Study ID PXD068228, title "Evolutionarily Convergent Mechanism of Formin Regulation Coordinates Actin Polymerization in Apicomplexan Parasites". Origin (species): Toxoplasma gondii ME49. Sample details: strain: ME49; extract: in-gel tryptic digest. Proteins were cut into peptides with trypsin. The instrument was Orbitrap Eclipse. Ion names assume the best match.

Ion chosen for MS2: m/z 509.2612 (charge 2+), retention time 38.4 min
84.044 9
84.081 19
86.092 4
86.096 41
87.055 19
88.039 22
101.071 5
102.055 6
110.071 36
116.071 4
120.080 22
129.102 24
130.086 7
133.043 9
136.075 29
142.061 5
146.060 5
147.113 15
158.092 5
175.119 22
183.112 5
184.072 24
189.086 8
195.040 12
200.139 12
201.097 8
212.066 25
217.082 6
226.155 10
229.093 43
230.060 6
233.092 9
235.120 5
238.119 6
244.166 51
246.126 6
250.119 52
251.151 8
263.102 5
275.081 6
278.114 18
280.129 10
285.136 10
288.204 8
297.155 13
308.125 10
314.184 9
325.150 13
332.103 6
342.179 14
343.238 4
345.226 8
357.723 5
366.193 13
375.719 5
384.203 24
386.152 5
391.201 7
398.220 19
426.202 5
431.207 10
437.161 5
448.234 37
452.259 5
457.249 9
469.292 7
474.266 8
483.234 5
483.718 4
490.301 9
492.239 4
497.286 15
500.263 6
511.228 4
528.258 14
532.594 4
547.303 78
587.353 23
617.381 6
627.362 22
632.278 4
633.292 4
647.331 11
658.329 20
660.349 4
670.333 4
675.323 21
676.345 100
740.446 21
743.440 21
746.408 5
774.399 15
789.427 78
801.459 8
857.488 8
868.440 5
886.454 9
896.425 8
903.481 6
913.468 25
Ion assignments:
  175.119 y1 +R
  288.204 y2 +I
  448.234 y3 +C[Carbamidomethyl]
  547.303 y4 +V
  676.345 y5 +E
  789.427 y6 +L
  229.093 b2 +NN
  342.179 b3 +L
  158.092 y1-17
  431.207 y3-17
  658.329 y5-18
  886.454 y7-17
  212.066 b2-17
  325.150 b3-17
  87.055 a1
  201.097 a2
  314.184 a3
  84.044 immonium E-18
  86.096 immonium L/I
  102.055 immonium E
  133.043 immonium C(cam)
Peptide call: NNLEVC[Carbamidomethyl]IR, probability 0.99
Mods: carbamidomethylation on C6
Elemental formula: C41H72N14O14S
Calculated monoisotopic mass: 1016.5073 Da
Mass error: +0.5 ppm
Explained intensity: 38%
Cleavages seen: 6 of 7
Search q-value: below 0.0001
Species: Toxoplasma gondii
Measured neutral mass: 1016.508 Da
Order not fixed by the main ion series: none
Apparently also in the isolation window: NYLHFVPK, charge 2, m/z 509.28; its peaks: y1 147.113, y2 244.166, b2 278.114, y4 490.301, b4 528.258, y5 627.362, b5 675.323, y6 740.446, b6 774.399